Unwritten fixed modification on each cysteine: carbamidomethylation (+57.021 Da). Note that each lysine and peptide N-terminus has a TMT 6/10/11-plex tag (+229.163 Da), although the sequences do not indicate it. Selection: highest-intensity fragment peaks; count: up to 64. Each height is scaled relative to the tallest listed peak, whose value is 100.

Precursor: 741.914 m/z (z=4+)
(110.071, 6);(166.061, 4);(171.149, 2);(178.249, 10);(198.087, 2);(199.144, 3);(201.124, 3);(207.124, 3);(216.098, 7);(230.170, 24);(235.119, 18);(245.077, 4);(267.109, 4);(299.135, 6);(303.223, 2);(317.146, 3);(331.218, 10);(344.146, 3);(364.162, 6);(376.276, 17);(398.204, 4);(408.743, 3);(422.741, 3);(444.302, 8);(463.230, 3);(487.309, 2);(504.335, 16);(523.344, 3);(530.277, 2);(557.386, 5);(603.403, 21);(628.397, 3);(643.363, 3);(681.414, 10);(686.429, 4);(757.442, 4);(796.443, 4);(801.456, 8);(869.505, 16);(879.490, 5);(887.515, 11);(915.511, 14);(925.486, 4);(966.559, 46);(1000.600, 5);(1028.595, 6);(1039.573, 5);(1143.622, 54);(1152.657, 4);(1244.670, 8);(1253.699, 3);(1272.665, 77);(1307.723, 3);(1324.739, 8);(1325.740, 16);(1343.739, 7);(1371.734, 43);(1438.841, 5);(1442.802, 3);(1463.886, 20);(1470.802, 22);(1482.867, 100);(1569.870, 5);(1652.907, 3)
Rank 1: RIEESAIDEVVVTNTIPHEVQK (secure)
PTMs: only the fixed ones
Bond coverage: 15 of 21
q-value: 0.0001
Species: Homo sapiens
Observed mass: 2963.627 Da
Order taken from the database: R1-E3, T13-I16, H18-E19
Annotated peaks:
y1: 376.276
y2: 504.335
y3: 603.403
y5: 869.505
y6: 966.559
b3: 628.397
b4: 757.442
b5 2+: 422.741
b6: 915.511
b7: 1028.595
b8: 1143.622
b9: 1272.665
b10: 1371.734
b11: 1470.802
b12: 1569.870
y2-NH3: 487.309
b13-H2O: 1652.907
b17-H2O 2+: 1039.573
a6: 887.515
a7: 1000.600
a9: 1244.670
a10: 1343.739
a11: 1442.802
internal VV-CO: 171.149
internal TN-H2O: 198.087
internal VV: 199.144
internal VT: 201.124
internal PH-CO: 207.124
internal TN: 216.098
internal PH: 235.119
internal DE: 245.077
internal HE: 267.109
internal TNT-H2O: 299.135
internal TNT: 317.146
internal DEV: 344.146
internal PHE: 364.162
internal PHEV: 463.230
immonium H: 110.071
tag ion: 230.170

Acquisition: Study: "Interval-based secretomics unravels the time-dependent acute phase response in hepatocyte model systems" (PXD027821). organism=Homo sapiens. Proteolytic enzyme: trypsin. The measurements were made on Q Exactive.